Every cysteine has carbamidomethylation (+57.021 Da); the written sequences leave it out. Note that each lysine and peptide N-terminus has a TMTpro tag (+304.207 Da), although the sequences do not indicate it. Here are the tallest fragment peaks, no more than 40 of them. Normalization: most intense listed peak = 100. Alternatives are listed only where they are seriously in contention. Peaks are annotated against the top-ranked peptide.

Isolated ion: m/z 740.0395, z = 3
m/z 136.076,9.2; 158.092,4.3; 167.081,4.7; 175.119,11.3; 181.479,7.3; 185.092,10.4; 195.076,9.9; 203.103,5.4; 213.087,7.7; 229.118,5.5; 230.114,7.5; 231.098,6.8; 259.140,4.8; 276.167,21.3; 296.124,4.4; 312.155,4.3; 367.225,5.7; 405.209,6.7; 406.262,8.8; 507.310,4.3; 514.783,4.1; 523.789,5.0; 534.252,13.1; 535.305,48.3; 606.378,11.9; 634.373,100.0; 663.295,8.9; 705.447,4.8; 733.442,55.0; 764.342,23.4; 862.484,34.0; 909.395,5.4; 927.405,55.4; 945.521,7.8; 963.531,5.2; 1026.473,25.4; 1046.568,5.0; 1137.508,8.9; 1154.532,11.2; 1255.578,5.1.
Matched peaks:
- 634.373: b3
- 927.405: y7
- 733.442: b4
- 535.305: b2
- 862.484: b5
- 1026.473: y8
- 764.342: y6
- 276.167: y2
- 534.252: y4
- 606.378: a3
- 175.119: y1
- 1154.532: y9
- 185.092: internal TT-H2O
- 136.076: imm Y
- 663.295: y5
- 1137.508: y9-NH3
- 406.262: b1
- 945.521: b6-H2O
- 213.087: internal ET-H2O
- 230.114: internal TQ
- 231.098: internal ET
- 405.209: y3
- 229.118: internal EV
- 909.395: y7-H2O
- 203.103: internal TT
- 963.531: b6
- 1255.578: y10
- 1046.568: b7-H2O
- 705.447: a4
- 259.140: y2-NH3
- 507.310: a2
- 158.092: y1-NH3
Best candidate: TEVVETTQVYTEEETR (confidence 0.99)
PTMs: only the fixed ones | Formula: C88[13C]7H153N21[15N]2O37 | Mass error: -0.3 ppm | Species: Mus musculus | Measured neutral mass: 2217.097 Da | Residues whose order the peaks leave open: none

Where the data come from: Species in the dataset: Homo sapiens and Mus musculus. Conditions of this sample: run type: fraction series; material: hippocampus; tmt channels: wild type and Crbn knockout mice (4 each); fraction: 4. Digestion was done with trypsin. Instrument = Orbitrap Eclipse; fragmentation = HCD.